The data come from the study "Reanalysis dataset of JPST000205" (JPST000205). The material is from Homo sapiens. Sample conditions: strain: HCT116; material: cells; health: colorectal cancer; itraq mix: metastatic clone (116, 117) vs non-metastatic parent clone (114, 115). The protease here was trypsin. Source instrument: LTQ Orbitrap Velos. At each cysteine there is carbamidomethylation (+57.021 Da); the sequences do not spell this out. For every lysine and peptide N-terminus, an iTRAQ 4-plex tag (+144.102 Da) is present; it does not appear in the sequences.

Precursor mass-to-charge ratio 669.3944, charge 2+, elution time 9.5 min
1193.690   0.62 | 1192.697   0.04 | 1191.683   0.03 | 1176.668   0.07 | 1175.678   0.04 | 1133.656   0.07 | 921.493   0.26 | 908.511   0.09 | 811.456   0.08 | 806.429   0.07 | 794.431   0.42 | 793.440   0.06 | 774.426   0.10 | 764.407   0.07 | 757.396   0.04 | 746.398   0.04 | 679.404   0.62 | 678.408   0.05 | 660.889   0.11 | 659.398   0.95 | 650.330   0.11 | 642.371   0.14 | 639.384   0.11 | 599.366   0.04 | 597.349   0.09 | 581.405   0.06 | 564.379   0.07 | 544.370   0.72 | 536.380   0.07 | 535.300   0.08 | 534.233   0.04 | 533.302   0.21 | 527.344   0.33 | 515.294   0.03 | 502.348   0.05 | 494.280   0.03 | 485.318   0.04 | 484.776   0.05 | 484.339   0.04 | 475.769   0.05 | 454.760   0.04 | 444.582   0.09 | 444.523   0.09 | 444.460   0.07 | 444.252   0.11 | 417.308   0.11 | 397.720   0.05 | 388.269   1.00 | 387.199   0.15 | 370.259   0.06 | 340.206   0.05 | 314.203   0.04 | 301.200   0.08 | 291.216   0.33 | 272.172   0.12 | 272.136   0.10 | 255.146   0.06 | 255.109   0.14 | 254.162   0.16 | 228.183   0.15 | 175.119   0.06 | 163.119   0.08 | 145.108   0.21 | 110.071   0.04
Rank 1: KFDDRPK (fairly high)
Modified residues: only the fixed ones | Molecular formula: C52[13C]9H100N15[15N]3O15 | Precursor error: -6.4 ppm | Explained intensity: 62% | Bonds covered: 6 of 6 | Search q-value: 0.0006 | Protein: FMR1-interacting protein NUFIP2 (NUFIP2, Q7Z417) | Residues: 314-320 | Order not shown by the fragments: none
Annotated peaks:
y1 +K	291.216
y2 +P	388.269
y3 +R	544.370
y4 +D	659.398
y5 +D	774.426
y6 +F	921.493
b1 +K	417.308
b2 +F	564.379
b3 +D	679.404
b4 +D	794.431
b4^2	397.720
b5^2 +R	475.769
y2-H2O	370.259
y3-NH3	527.344
y4-NH3	642.371
y5-NH3	757.396
b6-H2O^2	515.294
a2	536.380
p-NH3^2	660.889
int(RP)	254.162
int(DR)	272.136
int(FDDR)	534.233
whole tag	145.108